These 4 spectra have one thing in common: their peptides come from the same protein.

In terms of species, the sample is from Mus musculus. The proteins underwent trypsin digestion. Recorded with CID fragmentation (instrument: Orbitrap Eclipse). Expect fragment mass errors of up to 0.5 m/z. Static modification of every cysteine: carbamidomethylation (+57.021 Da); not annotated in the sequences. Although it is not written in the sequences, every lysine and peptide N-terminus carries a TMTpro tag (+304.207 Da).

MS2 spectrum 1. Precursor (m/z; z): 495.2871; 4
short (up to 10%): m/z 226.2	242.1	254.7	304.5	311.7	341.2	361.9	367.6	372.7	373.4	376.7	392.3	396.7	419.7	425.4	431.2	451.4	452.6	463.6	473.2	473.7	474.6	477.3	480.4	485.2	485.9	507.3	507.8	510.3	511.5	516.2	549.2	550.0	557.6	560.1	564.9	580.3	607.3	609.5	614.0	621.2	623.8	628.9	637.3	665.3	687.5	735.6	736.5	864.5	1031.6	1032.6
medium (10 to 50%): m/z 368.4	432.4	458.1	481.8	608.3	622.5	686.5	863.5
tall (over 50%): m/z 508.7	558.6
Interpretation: SVMLQPAPQDVGK (0.99)
Peak assignments: {"254.7": "y2 2+", "304.5": "y3 2+", "368.4": "b4 2+", "432.4": "b5 2+", "451.4": "y1", "474.6": "y6 2+", "508.7": "y2", "510.3": "y7 2+", "558.6": "y8 2+", "622.5": "b3 or y9 2+", "686.5": "b10 2+", "735.6": "b4", "736.5": "b4 iso1", "863.5": "b5", "864.5": "b5 iso1", "1031.6": "b7", "1032.6": "b7 iso1"}

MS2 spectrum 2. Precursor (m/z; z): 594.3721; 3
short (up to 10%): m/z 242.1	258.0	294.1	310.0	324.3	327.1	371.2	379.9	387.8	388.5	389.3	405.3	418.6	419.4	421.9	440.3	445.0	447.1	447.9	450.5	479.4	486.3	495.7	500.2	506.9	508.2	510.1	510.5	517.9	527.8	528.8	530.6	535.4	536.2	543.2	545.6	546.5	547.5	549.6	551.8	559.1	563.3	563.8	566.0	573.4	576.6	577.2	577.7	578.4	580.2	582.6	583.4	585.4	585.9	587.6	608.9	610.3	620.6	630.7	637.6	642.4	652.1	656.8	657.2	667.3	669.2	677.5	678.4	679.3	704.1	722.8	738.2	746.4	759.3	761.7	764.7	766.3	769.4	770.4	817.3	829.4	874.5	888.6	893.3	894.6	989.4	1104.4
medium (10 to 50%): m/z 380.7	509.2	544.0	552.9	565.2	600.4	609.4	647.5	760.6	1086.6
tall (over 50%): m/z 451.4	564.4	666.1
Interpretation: LTQLQESLLK (0.99)
Peak assignments: {"380.7": "b4 2+", "445.0": "b5 2+", "451.4": "y1", "509.2": "b6 2+", "544.0": "b7-H2O 2+", "546.5": "y2-H2O", "547.5": "y2-H2O iso1", "552.9": "b7 2+", "564.4": "y2", "600.4": "b8-H2O 2+", "609.4": "b8 2+", "647.5": "b3", "666.1": "b9 2+", "677.5": "y3", "678.4": "y3 iso1", "760.6": "b4", "761.7": "b4 iso1", "764.7": "y4", "888.6": "b5", "1086.6": "b7-H2O"}

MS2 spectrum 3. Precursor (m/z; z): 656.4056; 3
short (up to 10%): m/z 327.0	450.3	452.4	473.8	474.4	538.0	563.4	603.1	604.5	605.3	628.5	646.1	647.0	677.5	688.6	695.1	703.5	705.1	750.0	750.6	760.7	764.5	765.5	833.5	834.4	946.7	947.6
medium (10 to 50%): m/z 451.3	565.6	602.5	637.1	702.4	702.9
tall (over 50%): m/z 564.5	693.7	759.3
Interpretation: SVLTQLQESLLK (0.99)
Peak assignments: {"451.3": "y1", "452.4": "y1 iso1", "538.0": "b7 2+", "564.5": "y2", "565.6": "y2 iso1", "602.5": "b8 2+", "604.5": "b3", "605.3": "b3 iso1", "637.1": "b9-H2O 2+", "646.1": "b9 2+", "677.5": "y3", "693.7": "b10-H2O 2+", "702.4": "b10 2+", "759.3": "b11 2+", "764.5": "y4", "765.5": "y4 iso1", "833.5": "b5", "834.4": "b5 iso1", "946.7": "b6", "947.6": "b6 iso1"}

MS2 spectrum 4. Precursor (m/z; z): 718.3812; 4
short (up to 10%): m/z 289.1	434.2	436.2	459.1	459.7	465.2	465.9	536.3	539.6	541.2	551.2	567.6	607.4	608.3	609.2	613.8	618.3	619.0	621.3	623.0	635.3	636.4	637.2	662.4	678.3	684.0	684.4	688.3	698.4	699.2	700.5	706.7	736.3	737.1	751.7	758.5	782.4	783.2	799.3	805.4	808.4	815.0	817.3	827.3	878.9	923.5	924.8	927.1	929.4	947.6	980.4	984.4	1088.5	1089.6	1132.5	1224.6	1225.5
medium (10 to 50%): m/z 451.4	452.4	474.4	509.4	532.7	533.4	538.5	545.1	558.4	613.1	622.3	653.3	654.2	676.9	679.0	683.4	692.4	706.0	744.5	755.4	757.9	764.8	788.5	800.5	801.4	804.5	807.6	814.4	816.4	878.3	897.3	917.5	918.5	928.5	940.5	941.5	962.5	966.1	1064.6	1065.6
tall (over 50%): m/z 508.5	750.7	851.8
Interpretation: FPDYLPCSVMLQPAPQDVGK (0.99)
Peak assignments: {"451.4": "y1", "474.4": "y6 2+", "508.5": "y2", "509.4": "y2 iso1", "558.4": "y8 2+", "607.4": "y3", "622.3": "y9 2+", "679.0": "y10 2+", "744.5": "y11 2+", "757.9": "b10 2+", "814.4": "b11 2+", "827.3": "b4", "917.5": "y14 2+", "940.5": "b5", "941.5": "b5 iso1", "947.6": "y6", "962.5": "b14 2+", "966.1": "y15 2+"}

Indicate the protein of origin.
S-arrestin (Sag, P20443).

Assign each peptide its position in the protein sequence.
SVLTQLQESLLK (99-110), LTQLQESLLK (101-110), FPDYLPCSVMLQPAPQDVGK (123-142), SVMLQPAPQDVGK (130-142).

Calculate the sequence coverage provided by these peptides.
Covered: 32 of 403 residues = 8%.